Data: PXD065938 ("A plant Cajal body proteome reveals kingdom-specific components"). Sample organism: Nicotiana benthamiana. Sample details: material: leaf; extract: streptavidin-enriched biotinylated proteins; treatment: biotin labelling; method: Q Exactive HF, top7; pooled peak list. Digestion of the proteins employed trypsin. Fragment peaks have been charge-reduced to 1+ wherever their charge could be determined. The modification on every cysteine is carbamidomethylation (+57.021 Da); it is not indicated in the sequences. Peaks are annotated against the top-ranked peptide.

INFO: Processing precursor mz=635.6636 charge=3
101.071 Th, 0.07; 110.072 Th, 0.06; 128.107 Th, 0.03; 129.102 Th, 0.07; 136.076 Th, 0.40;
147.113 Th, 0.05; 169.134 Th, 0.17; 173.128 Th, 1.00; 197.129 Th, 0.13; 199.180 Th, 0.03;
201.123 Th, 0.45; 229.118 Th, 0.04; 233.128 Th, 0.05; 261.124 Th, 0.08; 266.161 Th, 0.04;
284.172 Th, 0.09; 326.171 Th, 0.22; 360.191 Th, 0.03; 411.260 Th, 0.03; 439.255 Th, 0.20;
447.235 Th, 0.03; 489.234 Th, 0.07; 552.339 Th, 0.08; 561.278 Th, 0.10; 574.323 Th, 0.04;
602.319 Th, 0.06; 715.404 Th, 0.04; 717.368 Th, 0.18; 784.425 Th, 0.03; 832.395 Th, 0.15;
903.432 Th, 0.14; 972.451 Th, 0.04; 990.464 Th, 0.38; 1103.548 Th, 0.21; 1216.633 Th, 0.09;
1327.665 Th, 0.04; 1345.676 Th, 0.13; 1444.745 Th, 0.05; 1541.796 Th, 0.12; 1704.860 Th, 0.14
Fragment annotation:
  110.072 imm H
  129.102 y1-H2O
  136.076 imm Y
  147.113 y1
  169.134 int. PV-CO
  173.128 a2
  197.129 int. PV
  201.123 b2
  229.118 int. VE
  233.128 int. YP-CO
  261.124 int. YP
  266.161 y2-H2O
  284.172 y2
  326.171 int. PVE
  360.191 int. VYP
  439.255 int. PVEL
  447.235 y3
  489.234 int. YPVE
  552.339 int. PVELL
  561.278 y4
  717.368 y6
  784.425 b7-H2O
  832.395 y7
  903.432 y8
  972.451 y9-H2O
  990.464 y9
  1103.548 y10
  1216.633 y11
  1327.665 y12-H2O
  1345.676 y12
  1444.745 y13
  1541.796 y14
  1704.860 y15
Potential peptides:
1. TVYPVELLSADGVNYHK (prob. 99%)
Modifications: none
Elemental formula: C87H133N21O27
Precursor error: +0.5 ppm
Matched intensity: 94%
Cleavages seen: 14 of 16
From protein: Pollen-specific protein SF3-like (LOC104234495, A0A1U7XIS4)